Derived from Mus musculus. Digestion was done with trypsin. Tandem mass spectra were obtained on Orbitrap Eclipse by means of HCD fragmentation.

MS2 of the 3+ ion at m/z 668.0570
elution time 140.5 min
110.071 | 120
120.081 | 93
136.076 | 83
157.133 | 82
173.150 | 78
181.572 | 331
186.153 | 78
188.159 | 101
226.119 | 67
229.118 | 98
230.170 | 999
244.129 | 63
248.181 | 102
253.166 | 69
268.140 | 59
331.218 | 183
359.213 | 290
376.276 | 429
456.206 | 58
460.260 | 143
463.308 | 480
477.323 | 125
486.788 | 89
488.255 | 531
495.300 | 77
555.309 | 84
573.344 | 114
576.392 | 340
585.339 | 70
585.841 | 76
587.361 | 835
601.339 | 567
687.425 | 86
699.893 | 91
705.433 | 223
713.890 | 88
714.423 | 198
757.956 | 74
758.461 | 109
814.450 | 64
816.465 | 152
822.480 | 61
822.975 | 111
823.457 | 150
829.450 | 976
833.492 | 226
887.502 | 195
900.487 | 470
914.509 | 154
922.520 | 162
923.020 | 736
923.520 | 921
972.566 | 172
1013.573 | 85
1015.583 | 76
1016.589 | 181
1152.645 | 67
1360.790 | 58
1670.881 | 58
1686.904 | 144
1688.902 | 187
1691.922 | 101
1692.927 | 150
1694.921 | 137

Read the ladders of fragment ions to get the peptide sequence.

The precursor's neutral mass is 2001.149 Da, given m/z 668.0570 and charge 3+.

y ladder, starting at 19.018 for water plus a proton, read from the C-terminus:
y1 376.276: +357.258 = K(+229.16)
y2 463.308: +87.032 = S
y3 576.392: +113.084 = L/I
y4 705.433: +129.041 = E
y5 833.492: +128.059 = Q
Subtract the last y ion from the whole peptide (MH+): 1168.66 = a gap, not read here

The b series goes from the N-terminus, and its starting value is a proton (1.007):
b1 359.213: +358.206 = E with the terminal +229.16
b2 488.255: +129.042 = E
b3 601.339: +113.084 = L/I
b4 714.423: +113.084 = L/I
b5 829.450: +115.027 = D
b6 900.487: +71.037 = A
b7 1013.573: +113.086 = L/I

The complement of y 833.492 lies 156.10 from b 1013.573: R

Sequence matched: [TMT6plex]-EELIDAIRQELSK[TMT6plex] (theoretical mass 2001.151 Da). These steps cannot tell L from I.

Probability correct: 0.99
Marked peaks: [(229.118, "internal ID"), (230.170, "intact tag"), (331.218, "a1"), (359.213, "b1"), (376.276, "y1"), (460.260, "a2"), (463.308, "y2"), (486.788, "y6-17^2"), (488.255, "b2"), (495.300, "y6^2"), (573.344, "a3"), (576.392, "y3"), (585.339, "b8^2"), (585.841, "b8^2 iso1"), (587.361, "y8^2"), (601.339, "b3"), (687.425, "y4-18"), (705.433, "y4"), (713.890, "b10^2"), (714.423, "b4"), (757.956, "y11^2"), (758.461, "y11^2 iso1"), (816.465, "y5-17"), (822.480, "y12^2"), (822.975, "y12^2 iso1"), (829.450, "b5"), (833.492, "y5"), (900.487, "b6"), (972.566, "y6-17"), (1013.573, "b7"), (1152.645, "b8-17")]